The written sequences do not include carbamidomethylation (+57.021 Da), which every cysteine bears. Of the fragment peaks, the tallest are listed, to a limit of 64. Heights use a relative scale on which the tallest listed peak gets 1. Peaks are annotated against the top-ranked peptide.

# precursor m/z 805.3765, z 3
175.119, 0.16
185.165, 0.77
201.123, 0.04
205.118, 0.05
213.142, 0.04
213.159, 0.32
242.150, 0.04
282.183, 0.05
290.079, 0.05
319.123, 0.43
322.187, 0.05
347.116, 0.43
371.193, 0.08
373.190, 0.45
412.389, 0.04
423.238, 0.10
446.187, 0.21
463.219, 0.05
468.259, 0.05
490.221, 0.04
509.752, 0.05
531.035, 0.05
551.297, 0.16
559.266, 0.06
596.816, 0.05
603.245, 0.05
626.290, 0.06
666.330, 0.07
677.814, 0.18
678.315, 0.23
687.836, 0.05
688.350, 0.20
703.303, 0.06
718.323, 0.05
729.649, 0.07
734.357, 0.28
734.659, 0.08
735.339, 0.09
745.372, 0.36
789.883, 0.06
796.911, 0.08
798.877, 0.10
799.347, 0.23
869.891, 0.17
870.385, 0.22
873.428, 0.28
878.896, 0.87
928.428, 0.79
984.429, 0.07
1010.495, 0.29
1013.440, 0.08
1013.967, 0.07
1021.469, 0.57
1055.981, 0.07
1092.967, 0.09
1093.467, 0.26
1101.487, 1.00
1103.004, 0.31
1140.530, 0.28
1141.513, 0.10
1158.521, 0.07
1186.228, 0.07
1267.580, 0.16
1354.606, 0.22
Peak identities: {"175.12": "y1 +R", "322.19": "y2 +F", "423.24": "y3 +T", "551.30": "y4 +Q", "688.35": "y5 +H", "745.37": "y6 +G", "873.43": "y7 +Q", "1010.50": "y8 +H", "1267.58": "y10 +QE", "1354.61": "y11 +S", "677.81": "y11++", "734.36": "y12++ +L", "798.88": "y13++ +E", "878.90": "y14++ +C", "928.43": "y15++ +V", "1021.47": "y16++ +W", "1101.49": "y17++ +C", "734.66": "y17+++", "213.16": "b2 +VI", "373.19": "b3 +C", "559.27": "b4 +W", "789.88": "y13-H2O++", "869.89": "y14-H2O++", "870.39": "y14-NH3++", "1092.97": "y17-NH3++", "185.17": "a2", "201.12": "internal LS", "290.08": "internal CE", "319.12": "internal CW-CO", "347.12": "internal CW", "446.19": "internal CWV", "678.32": "y11++ isotope"}
Likeliest peptide: VICWVCELSQEHQGHQTFR
Estimated probability: 99%
Molecular formula: C104H156N32O31S2; Calculated mass: 2413.1056 Da; Precursor mass error: +0.9 ppm; Intensity explained: 77%; Protein match: E3 ubiquitin-protein ligase TRIM22 (TRIM22, Q8IYM9); Position in protein: 114-132; Organism: Homo sapiens; Order taken from the database: V1-I2, Q10-E11

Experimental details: The sample analysed here came from Homo sapiens. Conditions of this sample: material: peripheral blood mononuclear cell nuclear extract; treatment: none (nuclear proteome); extract: nuclear extract, FASP digest; method: label-free, SAX fractionation; fraction: SAX pH 5. The protein sample was treated with trypsin for digestion. For these spectra the fragmentation method was HCD.